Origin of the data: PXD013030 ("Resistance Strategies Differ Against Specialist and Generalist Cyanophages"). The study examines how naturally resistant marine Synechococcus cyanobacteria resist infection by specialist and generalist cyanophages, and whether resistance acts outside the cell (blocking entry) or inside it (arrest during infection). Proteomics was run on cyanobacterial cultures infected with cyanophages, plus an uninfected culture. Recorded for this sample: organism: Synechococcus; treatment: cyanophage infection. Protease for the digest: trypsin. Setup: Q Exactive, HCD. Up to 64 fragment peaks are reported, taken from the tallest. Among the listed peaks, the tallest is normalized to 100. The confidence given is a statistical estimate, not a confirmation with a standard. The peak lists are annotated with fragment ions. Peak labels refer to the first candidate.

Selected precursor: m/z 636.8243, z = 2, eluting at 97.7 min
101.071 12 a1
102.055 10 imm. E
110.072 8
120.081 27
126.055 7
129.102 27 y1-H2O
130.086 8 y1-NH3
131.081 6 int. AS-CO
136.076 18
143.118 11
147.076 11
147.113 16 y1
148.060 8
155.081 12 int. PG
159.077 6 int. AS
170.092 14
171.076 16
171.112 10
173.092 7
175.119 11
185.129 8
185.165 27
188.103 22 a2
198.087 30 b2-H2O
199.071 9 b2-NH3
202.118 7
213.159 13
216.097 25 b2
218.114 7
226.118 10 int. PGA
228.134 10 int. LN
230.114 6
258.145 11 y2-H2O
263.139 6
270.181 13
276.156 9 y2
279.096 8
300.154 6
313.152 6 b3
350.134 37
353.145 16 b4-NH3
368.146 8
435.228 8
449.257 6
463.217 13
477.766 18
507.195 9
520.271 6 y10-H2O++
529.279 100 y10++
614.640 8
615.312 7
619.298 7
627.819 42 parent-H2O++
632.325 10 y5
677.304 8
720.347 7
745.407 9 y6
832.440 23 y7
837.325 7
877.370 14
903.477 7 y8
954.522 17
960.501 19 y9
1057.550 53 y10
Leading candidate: QSPGASLNLEEK
Match probability: 0.99
Molecular formula: C53H89N15O21; Mass error: -1.3 ppm; Matched intensity: 55%; Backbone bonds with an ion: 8 of 11; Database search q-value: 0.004; Precursor neutral mass: 1271.634 Da; Order not fixed by the main ion series: Q1-S2, N8-E10